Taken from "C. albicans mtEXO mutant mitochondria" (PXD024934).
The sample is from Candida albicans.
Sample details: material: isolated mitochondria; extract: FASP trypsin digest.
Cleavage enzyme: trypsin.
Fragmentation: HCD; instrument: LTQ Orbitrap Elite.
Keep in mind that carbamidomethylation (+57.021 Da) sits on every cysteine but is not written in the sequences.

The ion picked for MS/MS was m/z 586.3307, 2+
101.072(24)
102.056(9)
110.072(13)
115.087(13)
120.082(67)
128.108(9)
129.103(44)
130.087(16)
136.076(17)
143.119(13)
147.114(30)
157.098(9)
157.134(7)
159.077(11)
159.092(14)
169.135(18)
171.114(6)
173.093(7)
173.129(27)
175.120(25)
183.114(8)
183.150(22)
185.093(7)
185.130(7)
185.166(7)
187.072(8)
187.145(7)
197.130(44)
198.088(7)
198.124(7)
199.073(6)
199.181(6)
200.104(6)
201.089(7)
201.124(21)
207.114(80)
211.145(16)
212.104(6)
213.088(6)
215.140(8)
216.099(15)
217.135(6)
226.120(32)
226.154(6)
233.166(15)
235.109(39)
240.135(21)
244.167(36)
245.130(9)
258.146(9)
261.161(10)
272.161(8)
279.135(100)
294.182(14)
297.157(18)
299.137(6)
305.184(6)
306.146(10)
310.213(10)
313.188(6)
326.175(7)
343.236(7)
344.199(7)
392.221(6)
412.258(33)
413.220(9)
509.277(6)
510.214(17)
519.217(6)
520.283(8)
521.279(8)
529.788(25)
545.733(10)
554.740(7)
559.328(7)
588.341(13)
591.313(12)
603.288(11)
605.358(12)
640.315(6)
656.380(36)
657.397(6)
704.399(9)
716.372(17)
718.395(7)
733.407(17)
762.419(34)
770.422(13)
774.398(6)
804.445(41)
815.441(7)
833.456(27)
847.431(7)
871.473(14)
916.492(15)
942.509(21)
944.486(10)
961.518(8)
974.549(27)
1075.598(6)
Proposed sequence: LPQAPNSGLFK
Probability correct: 0.99
Not ruled out: -
Modifications: none; Molecular formula: C54H86N14O15; Precursor error: +6.1 ppm; Share of listed intensity explained: 22%; Bonds covered: 6 of 10; Protein match: T-complex protein 1 subunit theta (CCT8, P47828); Organism: Candida albicans; Neutral mass: 1170.647 Da; Order not shown by the fragments: P5-L9
Matched peaks: {"imm. Q": 101.072, "imm. F": 120.082, "y1-H2O": 129.103, "y1-NH3": 130.087, "y1": 147.114, "a2": 183.150, "b2": 211.145, "y2": 294.182, "y10-NH3^2": 521.279, "y10^2": 529.788, "y7": 762.419, "y8-H2O": 815.441, "y8": 833.456, "y9-NH3": 944.486, "y9": 961.518}